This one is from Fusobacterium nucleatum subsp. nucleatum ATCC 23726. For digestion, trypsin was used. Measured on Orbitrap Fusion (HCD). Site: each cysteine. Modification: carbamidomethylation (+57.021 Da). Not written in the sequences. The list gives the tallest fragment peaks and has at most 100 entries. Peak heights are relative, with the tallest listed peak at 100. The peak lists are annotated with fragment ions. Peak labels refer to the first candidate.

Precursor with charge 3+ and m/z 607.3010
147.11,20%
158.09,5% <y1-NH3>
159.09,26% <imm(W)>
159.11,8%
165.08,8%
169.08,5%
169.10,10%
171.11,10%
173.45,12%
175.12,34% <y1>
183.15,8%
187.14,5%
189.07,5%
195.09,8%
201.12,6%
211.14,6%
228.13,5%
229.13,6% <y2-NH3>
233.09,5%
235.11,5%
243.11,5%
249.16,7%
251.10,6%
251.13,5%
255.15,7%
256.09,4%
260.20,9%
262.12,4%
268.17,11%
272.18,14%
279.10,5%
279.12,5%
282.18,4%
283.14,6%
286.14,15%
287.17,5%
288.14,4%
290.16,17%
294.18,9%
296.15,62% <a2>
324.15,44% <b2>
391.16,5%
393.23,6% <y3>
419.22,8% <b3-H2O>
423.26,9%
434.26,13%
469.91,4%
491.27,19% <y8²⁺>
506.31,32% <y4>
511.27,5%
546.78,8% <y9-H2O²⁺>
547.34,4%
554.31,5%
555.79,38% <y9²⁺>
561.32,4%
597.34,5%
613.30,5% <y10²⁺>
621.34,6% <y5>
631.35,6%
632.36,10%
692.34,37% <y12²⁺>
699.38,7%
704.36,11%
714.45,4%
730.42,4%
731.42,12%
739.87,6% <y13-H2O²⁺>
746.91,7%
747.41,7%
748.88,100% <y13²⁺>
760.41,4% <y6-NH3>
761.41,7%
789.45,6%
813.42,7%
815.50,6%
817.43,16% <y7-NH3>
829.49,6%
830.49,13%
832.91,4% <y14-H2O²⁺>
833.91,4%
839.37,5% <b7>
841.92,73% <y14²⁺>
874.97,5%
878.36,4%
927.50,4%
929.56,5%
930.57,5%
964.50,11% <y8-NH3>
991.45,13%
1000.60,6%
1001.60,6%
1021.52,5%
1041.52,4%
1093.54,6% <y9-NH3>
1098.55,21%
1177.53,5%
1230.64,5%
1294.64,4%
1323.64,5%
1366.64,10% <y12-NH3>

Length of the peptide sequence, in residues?
Its length is 15 residues.

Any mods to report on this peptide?
None to report.

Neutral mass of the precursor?
The expression (m/z − 1.00728) × 3 evaluates to 1818.881 Da.

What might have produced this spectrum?
HWLGTDEFGRDIFAR
Chance of being right: 0.99
Probably co-isolated: IGDLNFEYIK [z=2] - y1 at 147.11, b2 at 171.11, y2 at 260.20, b3 at 286.14, y3 at 423.26, y5 at 699.38, y6 at 813.42, y8 at 1041.52, y9 at 1098.55